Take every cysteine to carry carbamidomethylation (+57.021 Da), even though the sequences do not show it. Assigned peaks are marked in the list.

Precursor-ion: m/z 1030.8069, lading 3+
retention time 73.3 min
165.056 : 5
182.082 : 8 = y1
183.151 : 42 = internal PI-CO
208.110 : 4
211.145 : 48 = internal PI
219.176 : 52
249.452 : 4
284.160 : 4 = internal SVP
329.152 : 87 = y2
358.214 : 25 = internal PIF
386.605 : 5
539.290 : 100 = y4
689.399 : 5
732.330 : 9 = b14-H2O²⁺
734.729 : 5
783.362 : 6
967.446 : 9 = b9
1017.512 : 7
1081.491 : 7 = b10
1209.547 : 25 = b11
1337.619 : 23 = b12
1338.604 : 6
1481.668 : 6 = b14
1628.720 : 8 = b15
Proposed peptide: DLTSLGHNENQQGSFSSQGGSSFSVPIFY - highly likely
Precursor mass error: -0.5 ppm | Cleavages seen: 9 of 28 | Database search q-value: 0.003 | Protein match: Complement component C6 (C6, P13671) | Residues: 257-285 | Organism: Homo sapiens | Precursor neutral mass: 3089.399 Da | Cleavage: one end was not made by the enzyme

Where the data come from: Sample source (organism): Homo sapiens. Protease used: trypsin.